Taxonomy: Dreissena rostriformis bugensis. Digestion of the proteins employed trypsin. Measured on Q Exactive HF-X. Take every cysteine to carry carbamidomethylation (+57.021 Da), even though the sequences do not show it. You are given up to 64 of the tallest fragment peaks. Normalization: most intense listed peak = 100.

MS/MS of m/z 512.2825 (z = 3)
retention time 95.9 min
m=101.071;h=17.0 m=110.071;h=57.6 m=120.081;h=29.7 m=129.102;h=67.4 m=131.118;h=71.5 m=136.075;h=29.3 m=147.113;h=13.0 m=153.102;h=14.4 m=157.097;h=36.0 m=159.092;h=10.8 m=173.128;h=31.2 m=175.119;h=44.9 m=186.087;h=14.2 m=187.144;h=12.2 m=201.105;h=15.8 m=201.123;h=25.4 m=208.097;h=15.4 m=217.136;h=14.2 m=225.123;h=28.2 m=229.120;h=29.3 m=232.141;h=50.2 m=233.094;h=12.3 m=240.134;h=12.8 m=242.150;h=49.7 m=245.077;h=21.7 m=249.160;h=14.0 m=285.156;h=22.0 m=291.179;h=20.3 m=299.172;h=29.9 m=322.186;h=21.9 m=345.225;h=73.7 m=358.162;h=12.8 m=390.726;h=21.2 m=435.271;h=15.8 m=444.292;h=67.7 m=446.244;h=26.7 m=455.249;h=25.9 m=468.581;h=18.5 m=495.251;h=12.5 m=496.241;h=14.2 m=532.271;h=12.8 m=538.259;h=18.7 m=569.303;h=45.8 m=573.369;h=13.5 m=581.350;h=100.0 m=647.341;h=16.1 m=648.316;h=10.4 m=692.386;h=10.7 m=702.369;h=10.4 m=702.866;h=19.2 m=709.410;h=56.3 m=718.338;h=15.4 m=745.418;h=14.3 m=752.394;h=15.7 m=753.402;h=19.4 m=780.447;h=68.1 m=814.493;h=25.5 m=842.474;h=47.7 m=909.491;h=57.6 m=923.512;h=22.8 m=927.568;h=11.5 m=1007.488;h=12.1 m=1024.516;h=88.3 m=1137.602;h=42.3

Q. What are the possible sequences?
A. IQGVLDEAQHVLGR
Chance of being right: 0.99

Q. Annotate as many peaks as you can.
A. 101.071 is immonium Q, 110.071 is immonium H, 129.102 is int. GV-CO, 157.097 is int. GV, 175.119 is y1, 186.087 is int. QG, 201.123 is int. LD-CO, 225.123 is b2-NH3, 229.120 is int. LD, 232.141 is y2, 242.150 is b2, 245.077 is int. DE, 285.156 is int. QGV, 291.179 is y5++, 299.172 is b3, 345.225 is y3, 358.162 is int. LDE, 390.726 is y7++, 444.292 is y4, 446.244 is y8-H2O++, 455.249 is y8++, 569.303 is y10++, 581.350 is y5, 692.386 is y6-NH3, 702.369 is y13-H2O++, 702.866 is y13-NH3++, 709.410 is y6, 780.447 is y7, 909.491 is y8, 1007.488 is y9-NH3, 1024.516 is y9, 1137.602 is y10